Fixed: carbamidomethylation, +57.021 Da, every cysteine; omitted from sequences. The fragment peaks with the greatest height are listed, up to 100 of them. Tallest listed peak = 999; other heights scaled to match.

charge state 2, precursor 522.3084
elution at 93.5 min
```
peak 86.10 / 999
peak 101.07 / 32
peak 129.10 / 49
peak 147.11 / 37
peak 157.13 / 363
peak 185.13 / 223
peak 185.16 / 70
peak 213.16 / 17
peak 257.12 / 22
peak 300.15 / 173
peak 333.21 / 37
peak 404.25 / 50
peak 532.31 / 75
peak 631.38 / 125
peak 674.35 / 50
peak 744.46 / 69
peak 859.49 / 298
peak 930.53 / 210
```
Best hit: IADLVQASVK
P(correct): 99%
Modifications: none
Elemental formula: C46H82N12O15
Matched intensity: 98%
Cleavages seen: 8 of 9
Protein: Glutamyl-tRNA(Gln) amidotransferase subunit A (gatA, Q88PB9)
Taxon: Pseudomonas putida
Measured neutral mass: 1042.602 Da
Peak annotations: 147.11 y1; 333.21 y3; 404.25 y4; 532.31 y5; 631.38 y6; 744.46 y7; 859.49 y8; 930.53 y9; 185.13 b2; 300.15 b3; 129.10 y1-H2O; 157.13 a2; 185.16 int LV-CO; 213.16 int LV; 86.10 Imm-L/I; 101.07 Imm-Q

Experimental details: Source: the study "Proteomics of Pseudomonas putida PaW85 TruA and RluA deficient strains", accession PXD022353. Organism: Pseudomonas putida KT2440. Protease used: trypsin. Acquisition was done on LTQ Orbitrap XL.